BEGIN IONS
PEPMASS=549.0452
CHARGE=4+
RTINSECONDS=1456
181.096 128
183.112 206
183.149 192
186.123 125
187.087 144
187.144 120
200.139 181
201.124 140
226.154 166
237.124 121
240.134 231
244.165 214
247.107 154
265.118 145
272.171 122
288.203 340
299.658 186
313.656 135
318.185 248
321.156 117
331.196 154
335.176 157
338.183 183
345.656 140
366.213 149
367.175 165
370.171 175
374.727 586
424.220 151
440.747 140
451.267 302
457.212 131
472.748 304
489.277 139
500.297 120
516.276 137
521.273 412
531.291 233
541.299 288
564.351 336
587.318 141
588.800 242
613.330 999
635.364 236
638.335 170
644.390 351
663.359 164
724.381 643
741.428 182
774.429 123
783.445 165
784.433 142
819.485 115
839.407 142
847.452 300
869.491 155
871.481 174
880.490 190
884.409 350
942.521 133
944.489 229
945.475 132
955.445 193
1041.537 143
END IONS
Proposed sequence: TRKNYLAWYQQKPGQSPK (highly likely)
Modified residues: none | Chemical formula: C100H153N29O27 | Calculated mass: 2192.1491 Da | Error: +1.2 ppm | Matched intensity: 21% | Bond coverage: 8 of 17 | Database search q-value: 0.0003 | Precursor neutral mass: 2192.152 Da | Residues whose order the peaks leave open: T1-N4, L6-Q10, G14-Q15, P17-K18
Annotated peaks: y2 (244.165); y3 (331.196); y5 (516.276); y6 (613.330); y7 (741.428); y8 (869.491); y14 2+ (847.452); b4 (500.297); b5 (663.359); y2-H2O (226.154); a5 (635.364)

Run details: Peptides were produced with trypsin as the protease. Precursors were fragmented using HCD; instrument: Q Exactive.